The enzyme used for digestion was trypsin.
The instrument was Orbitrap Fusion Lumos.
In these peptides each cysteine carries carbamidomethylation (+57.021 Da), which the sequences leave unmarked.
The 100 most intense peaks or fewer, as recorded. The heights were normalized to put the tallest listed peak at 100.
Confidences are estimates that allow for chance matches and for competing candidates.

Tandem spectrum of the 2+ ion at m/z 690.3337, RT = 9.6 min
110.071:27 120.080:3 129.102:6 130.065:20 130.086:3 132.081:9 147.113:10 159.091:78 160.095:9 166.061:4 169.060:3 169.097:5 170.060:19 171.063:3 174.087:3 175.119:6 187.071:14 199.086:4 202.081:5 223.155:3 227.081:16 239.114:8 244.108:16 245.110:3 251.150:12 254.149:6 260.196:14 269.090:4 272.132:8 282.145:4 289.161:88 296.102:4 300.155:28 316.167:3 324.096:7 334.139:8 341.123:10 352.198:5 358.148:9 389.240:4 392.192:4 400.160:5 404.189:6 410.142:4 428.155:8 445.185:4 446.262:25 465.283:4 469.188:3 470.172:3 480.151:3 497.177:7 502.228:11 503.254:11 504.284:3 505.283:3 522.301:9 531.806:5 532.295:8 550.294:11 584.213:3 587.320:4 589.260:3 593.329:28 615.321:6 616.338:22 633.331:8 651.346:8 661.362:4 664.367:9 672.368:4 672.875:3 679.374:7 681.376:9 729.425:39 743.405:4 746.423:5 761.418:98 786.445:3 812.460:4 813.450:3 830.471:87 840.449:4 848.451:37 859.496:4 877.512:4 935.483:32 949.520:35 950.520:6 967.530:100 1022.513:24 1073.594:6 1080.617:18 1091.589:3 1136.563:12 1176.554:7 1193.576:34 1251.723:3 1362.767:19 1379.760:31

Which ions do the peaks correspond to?
y1 +K at 147.113, y2 +L at 260.196, y3 +E at 389.240, y4 +G at 446.262, y5 +F at 593.329, y6 +A at 664.367, y7 +P at 761.418, y8 +S at 848.451, y9 +S at 935.483, y10 +S at 1022.513, y11 +N at 1136.563, y12 +G at 1193.576, b2 +WG at 244.108, b3 +N at 358.148, b4 +S at 445.185, y1-H2O at 129.102, y1-NH3 at 130.086, y7-H2O at 743.405, y10-NH3++ at 503.254, y12-NH3 at 1176.554, b3-NH3 at 341.123, b4-NH3 at 428.155, int. GEL-H2O at 282.145, int. GEL at 300.155, int. PAF at 316.167, int. FGE at 334.139, int. PAFGE at 502.228, F immonium at 120.080, W immonium at 159.091, W immonium iso1 at 160.095, b2 iso1 at 245.110

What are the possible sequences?
WGNSSSPAFGELK (0.99)

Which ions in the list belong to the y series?
y1, y2, y3, y4, y5, y6, y7, y8, y9, y10, y11 and y12.

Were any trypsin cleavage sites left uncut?
It has none.

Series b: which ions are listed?
b2, b3 and b4.

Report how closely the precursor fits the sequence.
The calculated m/z is 690.3331, so the error is +0.8 ppm.